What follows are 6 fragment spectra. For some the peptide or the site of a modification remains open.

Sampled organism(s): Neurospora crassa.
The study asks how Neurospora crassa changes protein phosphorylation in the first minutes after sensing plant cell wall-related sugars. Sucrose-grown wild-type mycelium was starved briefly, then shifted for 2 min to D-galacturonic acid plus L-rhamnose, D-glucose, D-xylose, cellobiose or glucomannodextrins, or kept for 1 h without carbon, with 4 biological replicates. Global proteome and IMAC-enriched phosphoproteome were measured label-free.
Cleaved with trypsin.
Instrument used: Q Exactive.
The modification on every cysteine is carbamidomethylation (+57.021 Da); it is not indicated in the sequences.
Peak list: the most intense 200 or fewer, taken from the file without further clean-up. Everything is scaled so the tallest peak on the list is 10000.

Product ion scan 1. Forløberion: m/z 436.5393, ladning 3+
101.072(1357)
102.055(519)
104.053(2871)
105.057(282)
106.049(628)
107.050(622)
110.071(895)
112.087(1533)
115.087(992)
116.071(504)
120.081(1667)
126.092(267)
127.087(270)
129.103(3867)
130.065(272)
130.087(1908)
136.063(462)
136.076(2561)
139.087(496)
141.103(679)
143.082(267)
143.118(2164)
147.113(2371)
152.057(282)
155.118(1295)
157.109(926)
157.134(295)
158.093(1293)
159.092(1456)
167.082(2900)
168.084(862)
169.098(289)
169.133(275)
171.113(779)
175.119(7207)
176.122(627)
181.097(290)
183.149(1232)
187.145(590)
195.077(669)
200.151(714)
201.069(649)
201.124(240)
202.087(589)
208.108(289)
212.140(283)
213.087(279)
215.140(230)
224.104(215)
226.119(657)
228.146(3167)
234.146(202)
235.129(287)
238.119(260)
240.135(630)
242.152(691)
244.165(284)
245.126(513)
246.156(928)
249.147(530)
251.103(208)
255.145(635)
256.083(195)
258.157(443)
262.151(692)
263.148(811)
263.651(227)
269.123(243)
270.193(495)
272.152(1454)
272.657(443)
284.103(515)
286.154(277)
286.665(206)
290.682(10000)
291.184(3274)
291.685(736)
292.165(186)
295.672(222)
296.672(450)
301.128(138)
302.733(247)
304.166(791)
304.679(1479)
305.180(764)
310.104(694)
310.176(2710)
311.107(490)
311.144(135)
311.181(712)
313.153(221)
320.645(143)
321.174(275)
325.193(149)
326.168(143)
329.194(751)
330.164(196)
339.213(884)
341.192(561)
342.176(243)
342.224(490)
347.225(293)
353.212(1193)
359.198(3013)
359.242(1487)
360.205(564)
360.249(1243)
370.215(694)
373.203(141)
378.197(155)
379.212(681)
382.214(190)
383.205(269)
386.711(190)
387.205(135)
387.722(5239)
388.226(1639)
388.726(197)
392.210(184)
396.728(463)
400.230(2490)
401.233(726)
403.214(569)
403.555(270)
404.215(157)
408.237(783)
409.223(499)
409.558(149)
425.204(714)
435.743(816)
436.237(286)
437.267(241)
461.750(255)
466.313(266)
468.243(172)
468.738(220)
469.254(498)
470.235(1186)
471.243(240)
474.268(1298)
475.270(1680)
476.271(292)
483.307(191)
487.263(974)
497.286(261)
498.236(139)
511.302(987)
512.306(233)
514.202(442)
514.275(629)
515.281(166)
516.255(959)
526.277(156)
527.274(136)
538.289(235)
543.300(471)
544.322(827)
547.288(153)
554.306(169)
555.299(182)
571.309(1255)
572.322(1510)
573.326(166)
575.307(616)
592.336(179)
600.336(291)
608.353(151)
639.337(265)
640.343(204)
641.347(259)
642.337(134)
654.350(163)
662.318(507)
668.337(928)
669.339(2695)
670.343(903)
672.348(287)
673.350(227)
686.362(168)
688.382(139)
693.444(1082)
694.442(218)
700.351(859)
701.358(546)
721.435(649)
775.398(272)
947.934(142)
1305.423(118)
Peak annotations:
147.113  y1 +K
310.176  y2 +Y
425.204  y3 +D
538.289  y4 +L
639.337  y5 +T
228.146  b2 +RA
325.193  b3 +P
129.103  y1-H2O
130.087  y1-NH3
292.165  y2-H2O
527.274  y9-H3PO4++
408.237  b4-H3PO4
571.309  b5-H3PO4
286.154  b5-H3PO4++
672.348  b6-H3PO4
200.151  a2
112.087  imm. R-NH3
136.076  imm. Y
311.181  y2 isotope
640.343  y5 isotope
673.350  b6-H3PO4 isotope
Putative peptide: RAPT(+79.97)YTLDYK [45%]; else RAPTYT(+79.97)LDYK [30%]; else RAPTY(+79.97)TLDYK [15%]
Localization is not certain.
Protein match: Uncharacterized protein (NCU01297, Q1K7W7) | Taxon: Neurospora crassa | Observed mass: 1306.596 Da

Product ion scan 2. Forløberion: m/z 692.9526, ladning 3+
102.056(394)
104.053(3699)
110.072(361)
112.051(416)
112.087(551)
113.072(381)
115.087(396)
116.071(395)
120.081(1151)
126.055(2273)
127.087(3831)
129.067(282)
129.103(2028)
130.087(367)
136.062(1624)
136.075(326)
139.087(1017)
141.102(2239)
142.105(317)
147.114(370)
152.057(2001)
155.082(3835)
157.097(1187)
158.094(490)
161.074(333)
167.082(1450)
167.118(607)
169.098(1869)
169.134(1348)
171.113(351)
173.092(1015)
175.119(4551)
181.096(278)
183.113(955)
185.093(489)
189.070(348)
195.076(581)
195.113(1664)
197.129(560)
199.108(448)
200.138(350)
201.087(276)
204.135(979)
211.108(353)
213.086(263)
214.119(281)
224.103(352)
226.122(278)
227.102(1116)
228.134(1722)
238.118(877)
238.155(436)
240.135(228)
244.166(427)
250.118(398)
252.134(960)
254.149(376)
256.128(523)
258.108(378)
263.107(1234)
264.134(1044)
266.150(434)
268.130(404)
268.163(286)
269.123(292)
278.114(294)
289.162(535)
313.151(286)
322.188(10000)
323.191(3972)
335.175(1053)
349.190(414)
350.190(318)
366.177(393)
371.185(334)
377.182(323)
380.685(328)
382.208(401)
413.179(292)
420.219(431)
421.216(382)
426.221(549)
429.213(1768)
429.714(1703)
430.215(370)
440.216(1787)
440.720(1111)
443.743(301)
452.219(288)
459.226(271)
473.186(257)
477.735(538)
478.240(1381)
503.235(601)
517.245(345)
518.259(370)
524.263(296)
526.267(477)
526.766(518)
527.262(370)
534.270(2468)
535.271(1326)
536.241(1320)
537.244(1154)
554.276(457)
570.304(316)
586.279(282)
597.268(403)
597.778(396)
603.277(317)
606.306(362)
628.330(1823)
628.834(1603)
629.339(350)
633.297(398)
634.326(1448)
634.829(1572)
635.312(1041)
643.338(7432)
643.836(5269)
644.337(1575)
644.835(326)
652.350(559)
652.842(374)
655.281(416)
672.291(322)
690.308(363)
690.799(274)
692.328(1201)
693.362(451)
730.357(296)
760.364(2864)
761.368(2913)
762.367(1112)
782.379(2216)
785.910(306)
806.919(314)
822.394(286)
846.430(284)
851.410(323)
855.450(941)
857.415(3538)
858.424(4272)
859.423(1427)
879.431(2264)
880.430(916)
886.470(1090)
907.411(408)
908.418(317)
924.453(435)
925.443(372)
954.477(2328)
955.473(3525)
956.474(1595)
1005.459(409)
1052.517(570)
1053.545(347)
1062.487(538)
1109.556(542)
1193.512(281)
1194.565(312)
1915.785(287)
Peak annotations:
175.119  y1 +R
289.162  y2 +N
426.221  y3 +H
554.276  y4 +Q
782.379  y6 +PM
879.431  y7 +P
440.216  y7++
157.097  b2 +VG
158.094  y1-NH3
503.235  y9-H3PO4++
1062.487  y10-H3PO4
597.268  y11-H3PO4++
690.308  y13-H3PO4++
139.087  b2-H2O
129.103  a2
104.053  imm. M
110.072  imm. H
112.087  imm. R-NH3
440.720  y7++ isotope
880.430  y7 isotope
Putative peptide: VGMGPSAADMGGS(+79.97)PPMQHNR [99%]
Mass error: -0.8 ppm | Intensity explained: 15% | Protein match: Chitin biosynthesis protein CHS5 (NCU07435, Q7SF18) | Taxon: Neurospora crassa | Observed mass: 2075.836 Da

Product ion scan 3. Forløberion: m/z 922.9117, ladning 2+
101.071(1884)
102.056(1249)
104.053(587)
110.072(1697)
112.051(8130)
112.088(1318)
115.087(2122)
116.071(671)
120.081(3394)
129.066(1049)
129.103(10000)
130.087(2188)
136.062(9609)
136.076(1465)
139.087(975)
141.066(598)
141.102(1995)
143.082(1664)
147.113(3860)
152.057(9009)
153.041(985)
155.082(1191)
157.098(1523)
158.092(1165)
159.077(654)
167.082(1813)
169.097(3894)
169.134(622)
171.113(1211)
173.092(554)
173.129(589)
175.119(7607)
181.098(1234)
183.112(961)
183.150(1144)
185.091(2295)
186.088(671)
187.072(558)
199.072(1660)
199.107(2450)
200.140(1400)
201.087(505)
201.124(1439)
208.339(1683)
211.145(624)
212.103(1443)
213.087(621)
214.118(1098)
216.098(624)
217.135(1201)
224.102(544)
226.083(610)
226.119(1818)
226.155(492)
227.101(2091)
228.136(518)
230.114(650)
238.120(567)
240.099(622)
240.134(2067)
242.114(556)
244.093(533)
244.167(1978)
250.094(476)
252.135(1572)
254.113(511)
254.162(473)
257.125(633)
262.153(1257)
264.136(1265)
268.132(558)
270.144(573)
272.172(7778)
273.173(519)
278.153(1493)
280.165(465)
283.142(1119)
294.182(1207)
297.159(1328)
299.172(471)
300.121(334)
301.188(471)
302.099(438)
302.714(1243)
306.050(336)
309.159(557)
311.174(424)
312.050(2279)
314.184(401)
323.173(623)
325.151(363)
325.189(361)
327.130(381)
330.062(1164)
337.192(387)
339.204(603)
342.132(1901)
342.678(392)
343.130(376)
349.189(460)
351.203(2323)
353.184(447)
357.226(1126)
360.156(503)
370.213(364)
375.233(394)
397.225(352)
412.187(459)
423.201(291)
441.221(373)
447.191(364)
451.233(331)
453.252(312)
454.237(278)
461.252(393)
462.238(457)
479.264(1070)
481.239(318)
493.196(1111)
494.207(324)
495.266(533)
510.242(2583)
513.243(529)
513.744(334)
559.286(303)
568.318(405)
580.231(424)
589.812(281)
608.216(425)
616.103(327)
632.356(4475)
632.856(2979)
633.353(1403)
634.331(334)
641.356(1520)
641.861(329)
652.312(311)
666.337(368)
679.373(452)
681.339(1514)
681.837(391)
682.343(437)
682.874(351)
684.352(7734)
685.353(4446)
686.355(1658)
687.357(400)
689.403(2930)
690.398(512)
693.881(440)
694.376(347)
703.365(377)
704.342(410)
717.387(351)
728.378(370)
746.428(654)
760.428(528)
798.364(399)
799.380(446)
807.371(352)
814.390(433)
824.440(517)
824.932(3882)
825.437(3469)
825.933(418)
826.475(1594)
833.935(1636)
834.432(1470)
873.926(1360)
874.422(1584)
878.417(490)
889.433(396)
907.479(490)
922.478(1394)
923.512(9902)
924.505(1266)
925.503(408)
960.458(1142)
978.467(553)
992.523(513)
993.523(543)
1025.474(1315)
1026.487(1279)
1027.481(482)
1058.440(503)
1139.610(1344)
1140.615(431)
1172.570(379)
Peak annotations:
147.113  y1 +K
294.182  y2 +F
351.203  y3 +G
479.264  y4 +Q
689.403  y6 +PL
760.428  y7 +A
1139.610  y12
129.103  y1-H2O
130.087  y1-NH3
461.252  y4-H2O
462.238  y4-NH3
682.874  y14-H3PO4++
441.221  b4-H3PO4
608.216  b5-H3PO4
494.207  b10-H3PO4++
1058.440  b11-H3PO4
873.926  precursor-H3PO4++
101.071  imm. Q
112.088  imm. R-NH3
120.081  imm. F
874.422  precursor-H3PO4++ isotope
1140.615  y12 isotope
Putative peptide: S(+79.97)QSRS(+79.97)PGPGAAPLQGFK [40%]; else SQS(+79.97)RS(+79.97)PGPGAAPLQGFK [35%]; else S(+79.97)QS(+79.97)RSPGPGAAPLQGFK [15%]
Localization is not certain.
Protein match: PX domain-containing protein (NCU04585, Q1K654) | Taxon: Neurospora crassa | Observed mass: 1843.809 Da

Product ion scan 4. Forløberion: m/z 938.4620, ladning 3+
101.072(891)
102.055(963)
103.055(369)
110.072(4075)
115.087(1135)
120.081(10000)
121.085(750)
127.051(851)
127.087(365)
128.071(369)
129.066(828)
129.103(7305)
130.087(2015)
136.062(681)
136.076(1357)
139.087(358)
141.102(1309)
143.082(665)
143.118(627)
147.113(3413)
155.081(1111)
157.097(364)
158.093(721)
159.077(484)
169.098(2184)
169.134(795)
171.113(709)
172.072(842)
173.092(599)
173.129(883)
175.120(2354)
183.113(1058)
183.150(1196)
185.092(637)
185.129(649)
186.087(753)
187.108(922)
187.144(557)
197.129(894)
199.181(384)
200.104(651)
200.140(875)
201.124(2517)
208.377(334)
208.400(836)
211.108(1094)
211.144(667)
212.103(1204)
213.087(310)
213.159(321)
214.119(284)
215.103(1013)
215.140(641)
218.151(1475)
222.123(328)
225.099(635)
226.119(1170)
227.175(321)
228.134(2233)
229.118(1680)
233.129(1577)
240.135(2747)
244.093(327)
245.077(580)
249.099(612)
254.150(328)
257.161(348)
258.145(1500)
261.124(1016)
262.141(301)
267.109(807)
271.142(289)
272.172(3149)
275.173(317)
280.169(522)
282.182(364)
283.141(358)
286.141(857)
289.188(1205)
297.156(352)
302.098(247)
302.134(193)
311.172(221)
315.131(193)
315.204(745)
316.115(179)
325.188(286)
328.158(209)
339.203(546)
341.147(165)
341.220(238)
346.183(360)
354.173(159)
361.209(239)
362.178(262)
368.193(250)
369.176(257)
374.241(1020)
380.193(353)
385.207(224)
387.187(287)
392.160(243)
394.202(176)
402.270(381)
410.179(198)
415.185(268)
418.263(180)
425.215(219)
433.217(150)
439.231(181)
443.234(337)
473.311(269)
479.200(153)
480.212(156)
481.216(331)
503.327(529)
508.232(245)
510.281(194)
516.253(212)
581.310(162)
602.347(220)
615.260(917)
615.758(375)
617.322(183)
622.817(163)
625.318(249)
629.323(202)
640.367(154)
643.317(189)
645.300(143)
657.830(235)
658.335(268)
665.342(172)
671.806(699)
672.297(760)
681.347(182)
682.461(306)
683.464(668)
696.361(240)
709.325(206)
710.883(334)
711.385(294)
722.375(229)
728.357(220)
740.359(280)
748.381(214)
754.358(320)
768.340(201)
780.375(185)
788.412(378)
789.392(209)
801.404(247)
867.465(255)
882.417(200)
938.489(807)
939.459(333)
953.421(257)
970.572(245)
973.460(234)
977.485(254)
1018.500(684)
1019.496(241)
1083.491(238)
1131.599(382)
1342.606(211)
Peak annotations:
147.113  y1 +K
275.173  y2 +Q
374.241  y3 +V
473.311  y4 +V
602.347  y5 +E
788.412  y7 +AD
1018.500  y9 +TE
1131.599  y10 +L
228.134  b2 +IN
325.188  b3 +P
129.103  y1-H2O
130.087  y1-NH3
257.161  y2-H2O
258.145  y2-NH3
211.108  b2-NH3
200.140  a2
101.072  imm. Q
102.055  imm. E
110.072  imm. H
136.076  imm. Y
1019.496  y9 isotope
Putative peptide: INPYMSNPCHIELILTEADEVVQK [90%]
Mass error: -4.8 ppm | Intensity explained: 25% | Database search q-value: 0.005 | Protein match: Large ribosomal subunit protein uL22 (rpl-17, Q9HE25) | Taxon: Neurospora crassa | Observed mass: 2812.364 Da

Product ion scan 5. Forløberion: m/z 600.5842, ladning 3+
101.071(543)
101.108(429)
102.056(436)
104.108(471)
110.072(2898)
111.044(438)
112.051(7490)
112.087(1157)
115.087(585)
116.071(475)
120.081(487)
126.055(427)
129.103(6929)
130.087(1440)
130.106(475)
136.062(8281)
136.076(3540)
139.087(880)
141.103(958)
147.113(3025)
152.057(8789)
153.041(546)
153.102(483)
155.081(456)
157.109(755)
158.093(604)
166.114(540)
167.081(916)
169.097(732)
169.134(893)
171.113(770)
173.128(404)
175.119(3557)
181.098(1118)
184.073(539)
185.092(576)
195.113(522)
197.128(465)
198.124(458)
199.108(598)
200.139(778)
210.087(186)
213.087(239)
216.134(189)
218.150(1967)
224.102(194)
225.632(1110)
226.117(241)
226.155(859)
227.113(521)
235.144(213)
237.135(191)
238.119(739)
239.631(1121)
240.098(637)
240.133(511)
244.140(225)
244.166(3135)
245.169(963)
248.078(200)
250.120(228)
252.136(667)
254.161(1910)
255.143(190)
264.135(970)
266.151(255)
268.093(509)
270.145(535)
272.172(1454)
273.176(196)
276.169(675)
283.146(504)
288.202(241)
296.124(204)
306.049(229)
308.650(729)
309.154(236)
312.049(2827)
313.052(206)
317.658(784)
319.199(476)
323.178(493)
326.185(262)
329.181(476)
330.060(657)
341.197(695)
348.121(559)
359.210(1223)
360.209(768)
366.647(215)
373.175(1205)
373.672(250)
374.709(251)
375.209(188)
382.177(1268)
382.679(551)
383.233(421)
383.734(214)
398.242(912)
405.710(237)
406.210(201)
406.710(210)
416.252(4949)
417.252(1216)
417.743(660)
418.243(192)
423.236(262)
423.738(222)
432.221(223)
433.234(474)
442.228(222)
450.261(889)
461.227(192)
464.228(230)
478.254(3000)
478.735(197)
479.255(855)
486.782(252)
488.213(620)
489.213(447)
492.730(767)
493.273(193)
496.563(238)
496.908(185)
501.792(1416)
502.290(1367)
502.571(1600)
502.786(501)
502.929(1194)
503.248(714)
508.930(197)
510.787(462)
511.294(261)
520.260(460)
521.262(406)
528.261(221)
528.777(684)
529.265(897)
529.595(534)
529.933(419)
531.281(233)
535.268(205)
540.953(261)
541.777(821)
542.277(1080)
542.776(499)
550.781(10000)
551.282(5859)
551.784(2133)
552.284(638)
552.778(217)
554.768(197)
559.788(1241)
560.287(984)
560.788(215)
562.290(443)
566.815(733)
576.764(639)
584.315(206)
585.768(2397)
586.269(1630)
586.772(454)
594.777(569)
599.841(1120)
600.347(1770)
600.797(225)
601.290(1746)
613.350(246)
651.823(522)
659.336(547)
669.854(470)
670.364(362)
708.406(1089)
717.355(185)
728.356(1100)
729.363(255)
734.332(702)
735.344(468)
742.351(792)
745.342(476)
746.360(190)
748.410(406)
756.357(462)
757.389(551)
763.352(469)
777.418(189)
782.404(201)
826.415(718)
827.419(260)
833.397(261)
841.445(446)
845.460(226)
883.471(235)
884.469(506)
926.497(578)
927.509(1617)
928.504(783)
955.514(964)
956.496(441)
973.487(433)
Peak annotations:
147.113  y1 +K
218.150  y2 +A
319.199  y3 +T
416.252  y4 +P
531.281  y5 +D
659.336  y7 +GA
254.161  b2 +RP
341.197  b3 +S
478.254  b4 +H
239.631  b4++
283.146  b5++ +S
366.647  b6++ +S(+79.97)
129.103  y1-H2O
130.087  y1-NH3
200.139  y2-H2O
398.242  y4-H2O
728.356  y8-H3PO4
841.445  y9-H3PO4
237.135  b2-NH3
461.227  b4-NH3
317.658  b6-H3PO4++
763.352  b7-H3PO4
382.177  b7-H3PO4++
450.261  a4
101.108  imm. K
102.056  imm. E
110.072  imm. H
112.087  imm. R-NH3
130.106  y1-H2O isotope
240.133  b4++ isotope
382.679  b7-H3PO4++ isotope
417.252  y4 isotope
479.255  b4 isotope
729.363  y8-H3PO4 isotope
Putative peptide: RPSHSS(+79.97)ELS(+79.97)GADPTAK [80%]; else RPSHS(+79.97)SELS(+79.97)GADPTAK [20%]
Localization is not certain.
Protein match: Ras guanyl-nucleotide exchange factor RasGEF (NCU01782, Q7RYJ8) | Taxon: Neurospora crassa | Observed mass: 1798.731 Da

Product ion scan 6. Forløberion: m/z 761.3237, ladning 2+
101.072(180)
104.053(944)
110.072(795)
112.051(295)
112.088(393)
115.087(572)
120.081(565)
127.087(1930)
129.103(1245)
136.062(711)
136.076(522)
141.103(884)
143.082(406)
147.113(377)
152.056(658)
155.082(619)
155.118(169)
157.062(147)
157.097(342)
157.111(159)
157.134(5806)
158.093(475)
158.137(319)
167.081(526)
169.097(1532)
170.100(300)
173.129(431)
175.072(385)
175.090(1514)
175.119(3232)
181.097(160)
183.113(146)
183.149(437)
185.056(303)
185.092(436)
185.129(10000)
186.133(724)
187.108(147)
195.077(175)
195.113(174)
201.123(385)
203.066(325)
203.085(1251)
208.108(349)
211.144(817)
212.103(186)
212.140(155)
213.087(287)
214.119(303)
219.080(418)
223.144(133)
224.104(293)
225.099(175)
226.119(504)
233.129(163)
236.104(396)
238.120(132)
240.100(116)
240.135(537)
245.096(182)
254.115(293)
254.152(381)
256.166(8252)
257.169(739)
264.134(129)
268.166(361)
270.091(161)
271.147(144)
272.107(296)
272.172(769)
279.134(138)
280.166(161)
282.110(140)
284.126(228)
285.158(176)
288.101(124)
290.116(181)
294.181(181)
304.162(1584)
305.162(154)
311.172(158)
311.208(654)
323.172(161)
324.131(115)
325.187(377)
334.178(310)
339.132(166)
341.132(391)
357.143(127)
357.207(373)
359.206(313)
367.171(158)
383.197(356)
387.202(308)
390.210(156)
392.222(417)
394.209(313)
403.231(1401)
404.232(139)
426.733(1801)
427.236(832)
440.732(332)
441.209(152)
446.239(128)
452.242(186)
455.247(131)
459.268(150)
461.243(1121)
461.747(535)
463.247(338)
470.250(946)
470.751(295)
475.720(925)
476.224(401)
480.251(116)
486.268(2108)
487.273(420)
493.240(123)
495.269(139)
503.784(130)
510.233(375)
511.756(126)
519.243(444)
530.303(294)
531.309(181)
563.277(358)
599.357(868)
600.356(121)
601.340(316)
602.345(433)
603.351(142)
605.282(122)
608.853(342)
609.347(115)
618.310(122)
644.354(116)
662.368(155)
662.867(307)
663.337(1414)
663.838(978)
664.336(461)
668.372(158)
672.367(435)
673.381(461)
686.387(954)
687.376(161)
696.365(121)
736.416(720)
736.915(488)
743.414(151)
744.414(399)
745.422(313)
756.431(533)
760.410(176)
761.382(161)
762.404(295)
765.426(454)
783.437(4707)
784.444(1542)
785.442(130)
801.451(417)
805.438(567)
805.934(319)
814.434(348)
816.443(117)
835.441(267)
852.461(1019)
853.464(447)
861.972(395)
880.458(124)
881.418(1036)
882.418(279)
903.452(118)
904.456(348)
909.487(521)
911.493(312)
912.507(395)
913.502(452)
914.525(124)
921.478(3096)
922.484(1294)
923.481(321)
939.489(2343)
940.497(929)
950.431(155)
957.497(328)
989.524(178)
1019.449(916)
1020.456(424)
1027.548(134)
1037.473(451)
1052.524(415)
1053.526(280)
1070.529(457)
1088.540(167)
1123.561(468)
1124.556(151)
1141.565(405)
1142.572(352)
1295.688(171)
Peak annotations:
175.119  y1 +R
304.162  y2 +E
403.231  y3 +V
881.418  y7
441.209  y7++
185.129  b2 +AL
256.166  b3 +A
158.093  y1-NH3
486.268  y4-H3PO4
599.357  y5-H3PO4
686.387  y6-H3PO4
783.437  y7-H3PO4
392.222  y7-H3PO4++
950.431  y8-H3PO4
475.720  y8-H3PO4++
1037.473  y9-H3PO4
519.243  y9-H3PO4++
157.134  a2
157.097  PS-CO internal
167.081  PS-H2O internal
173.129  SL-CO internal
175.090  AM-CO internal
183.113  SL-H2O internal
185.092  PS internal
201.123  SL internal
203.085  AM internal
219.080  MS internal
272.107  AMS-H2O internal
290.116  AMS internal
104.053  imm. M
112.088  imm. R-NH3
158.137  a2 isotope
186.133  b2 isotope
257.169  b3 isotope
305.162  y2 isotope
404.232  y3 isotope
476.224  y8-H3PO4++ isotope
487.273  y4-H3PO4 isotope
600.356  y5-H3PO4 isotope
784.444  y7-H3PO4 isotope
785.442  y7-H3PO4 2nd isotope
882.418  y7 isotope
Putative peptide: ALAMSS(+79.97)PSLT(+79.97)VER [85%]; else ALAMS(+79.97)SPSLT(+79.97)VER [10%]
Localization is not certain.
Mass error: -1.2 ppm | Intensity explained: 46% | Protein match: Uncharacterized protein (NCU05915, Q7S0M5) | Taxon: Neurospora crassa | Observed mass: 1520.633 Da